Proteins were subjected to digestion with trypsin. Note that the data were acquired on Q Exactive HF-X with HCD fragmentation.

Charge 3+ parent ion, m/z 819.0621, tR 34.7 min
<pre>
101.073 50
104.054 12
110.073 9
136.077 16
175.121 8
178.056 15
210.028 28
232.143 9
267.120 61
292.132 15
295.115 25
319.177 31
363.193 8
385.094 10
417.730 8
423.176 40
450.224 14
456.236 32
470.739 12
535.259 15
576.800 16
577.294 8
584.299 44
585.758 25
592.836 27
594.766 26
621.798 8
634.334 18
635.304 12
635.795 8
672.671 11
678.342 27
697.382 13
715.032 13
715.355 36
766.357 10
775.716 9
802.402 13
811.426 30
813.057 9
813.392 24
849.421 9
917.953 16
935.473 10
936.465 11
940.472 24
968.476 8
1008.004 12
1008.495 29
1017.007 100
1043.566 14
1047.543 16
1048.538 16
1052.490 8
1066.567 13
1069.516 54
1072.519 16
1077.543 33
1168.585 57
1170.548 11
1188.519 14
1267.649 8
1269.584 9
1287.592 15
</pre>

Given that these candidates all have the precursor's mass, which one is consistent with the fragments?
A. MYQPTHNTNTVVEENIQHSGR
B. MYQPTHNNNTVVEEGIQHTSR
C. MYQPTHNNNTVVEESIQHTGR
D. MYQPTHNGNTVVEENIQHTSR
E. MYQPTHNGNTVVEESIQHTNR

The answer is A.

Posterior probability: 0.99
Peak identities: 175.121 [y1] | 232.143 [y2] | 319.177 [y3] | 456.236 [y4] | 584.299 [y5] | 697.382 [y6] | 811.426 [y7] | 940.472 [y8] | 470.739 [y8++] | 1069.516 [y9] | 535.259 [y9++] | 1168.585 [y10] | 1267.649 [y11] | 634.334 [y11++] | 849.421 [y15++] | 917.953 [y16++] | 968.476 [y17++] | 1017.007 [y18++] | 678.342 [y18+++] | 295.115 [b2] | 423.176 [b3] | 1188.519 [b10] | 594.766 [b10++] | 1287.592 [b11] | 1052.490 [y9-NH3] | 1008.004 [y18-H2O++] | 1008.495 [y18-NH3++] | 1072.519 [y19-NH3++] | 585.758 [b10-H2O++] | 1269.584 [b11-H2O] | 267.120 [a2] | 813.057 [precursor-H2O+++] | 813.392 [precursor-NH3+++] | 292.132 [int(YQ)] | 101.073 [Imm-Q] | 104.054 [Imm-M] | 110.073 [Imm-H] | 136.077 [Imm-Y]